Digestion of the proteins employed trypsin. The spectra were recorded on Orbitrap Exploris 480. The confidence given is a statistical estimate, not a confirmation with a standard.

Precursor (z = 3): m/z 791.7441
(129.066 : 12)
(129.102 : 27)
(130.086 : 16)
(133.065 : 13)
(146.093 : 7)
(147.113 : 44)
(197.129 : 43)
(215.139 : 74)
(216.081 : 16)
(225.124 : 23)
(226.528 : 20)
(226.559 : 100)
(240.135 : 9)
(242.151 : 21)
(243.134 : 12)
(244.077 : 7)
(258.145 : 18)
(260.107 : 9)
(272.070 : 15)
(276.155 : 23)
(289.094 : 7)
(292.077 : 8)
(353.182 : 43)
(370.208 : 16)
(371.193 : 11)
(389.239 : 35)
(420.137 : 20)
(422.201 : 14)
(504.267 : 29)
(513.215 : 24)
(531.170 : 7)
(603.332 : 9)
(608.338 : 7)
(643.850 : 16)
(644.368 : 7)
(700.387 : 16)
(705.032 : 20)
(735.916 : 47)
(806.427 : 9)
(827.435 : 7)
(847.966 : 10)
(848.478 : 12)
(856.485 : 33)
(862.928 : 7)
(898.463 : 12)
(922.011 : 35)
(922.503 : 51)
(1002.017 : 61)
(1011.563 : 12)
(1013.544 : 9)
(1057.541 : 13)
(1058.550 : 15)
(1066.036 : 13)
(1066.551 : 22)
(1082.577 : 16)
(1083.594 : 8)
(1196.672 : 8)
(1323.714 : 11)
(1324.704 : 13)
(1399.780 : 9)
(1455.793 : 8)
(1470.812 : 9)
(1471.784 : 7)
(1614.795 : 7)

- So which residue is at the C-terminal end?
  K (lysine).

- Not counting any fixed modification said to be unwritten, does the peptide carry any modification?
  Yes, the peptide bears carbamidomethylation on C4.

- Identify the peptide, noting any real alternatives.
  ELQC[+57.0215]MQLALALRDEVVDLEK [secure]

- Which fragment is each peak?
  215.139 -> a_2; 1002.017 -> y_17(2+); 735.916 -> y_13(2+); 147.113 -> y_1; 353.182 -> b_3-18; 389.239 -> y_3; 922.011 -> y_16(2+); 856.485 -> y_15(2+); 504.267 -> y_4; 129.102 -> y_1-18; 513.215 -> b_4-18; 276.155 -> y_2; 225.124 -> b_2-18; 242.151 -> internal-LQ; 420.137 -> internal-QC[+57.0215]M; 258.145 -> y_2-18; 643.850 -> y_11(2+); 700.387 -> y_12(2+); 130.086 -> y_1-17; 1066.036 -> y_18(2+); 1057.541 -> y_18-17(2+); 243.134 -> b_2; 371.193 -> b_3; 847.966 -> y_15-17(2+); 603.332 -> y_5; 260.107 -> internal-MQ; 1399.780 -> y_12; 1470.812 -> y_13; 292.077 -> internal-C[+57.0215]M; 608.338 -> y_10(2+)

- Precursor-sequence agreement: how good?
  Since the calculated m/z is 791.7433, the error works out to +1.1 ppm.